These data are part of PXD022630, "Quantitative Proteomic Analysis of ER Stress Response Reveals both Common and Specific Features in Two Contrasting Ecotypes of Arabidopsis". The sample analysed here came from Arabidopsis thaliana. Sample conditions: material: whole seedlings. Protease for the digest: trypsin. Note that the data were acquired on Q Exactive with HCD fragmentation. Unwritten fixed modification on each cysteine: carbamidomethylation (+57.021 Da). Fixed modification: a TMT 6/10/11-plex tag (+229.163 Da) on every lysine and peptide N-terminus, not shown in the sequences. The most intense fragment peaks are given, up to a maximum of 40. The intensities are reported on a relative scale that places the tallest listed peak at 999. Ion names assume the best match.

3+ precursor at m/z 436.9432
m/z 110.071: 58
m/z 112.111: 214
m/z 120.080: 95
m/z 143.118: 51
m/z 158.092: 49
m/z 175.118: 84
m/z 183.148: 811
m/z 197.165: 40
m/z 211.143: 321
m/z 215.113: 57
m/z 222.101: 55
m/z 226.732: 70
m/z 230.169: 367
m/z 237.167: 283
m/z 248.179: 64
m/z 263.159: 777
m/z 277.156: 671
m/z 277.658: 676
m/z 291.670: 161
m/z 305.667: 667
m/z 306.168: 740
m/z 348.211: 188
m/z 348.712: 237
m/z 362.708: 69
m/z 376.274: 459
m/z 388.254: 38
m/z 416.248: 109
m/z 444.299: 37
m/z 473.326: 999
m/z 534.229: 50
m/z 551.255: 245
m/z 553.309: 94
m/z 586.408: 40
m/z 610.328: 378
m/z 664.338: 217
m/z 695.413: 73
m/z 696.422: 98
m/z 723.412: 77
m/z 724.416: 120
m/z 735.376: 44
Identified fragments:
376.274 y1 +K
473.326 y2 +P
237.167 y2^2
586.408 y3 +L
416.248 b1 +W
553.309 b2 +H
277.156 b2^2
610.328 b3 +G
305.667 b3^2
723.412 b4 +L
388.254 a1
695.413 a4
110.071 immonium H
230.169 tag ion
Matches:
#1 WHGLLPK | near certain, 99%
Mods: only the fixed ones; Formula: C58[13C]8H103N13[15N]2O12; Calculated monoisotopic mass: 1307.8120 Da; Explained intensity: 44%; Residues the ladder does not order: none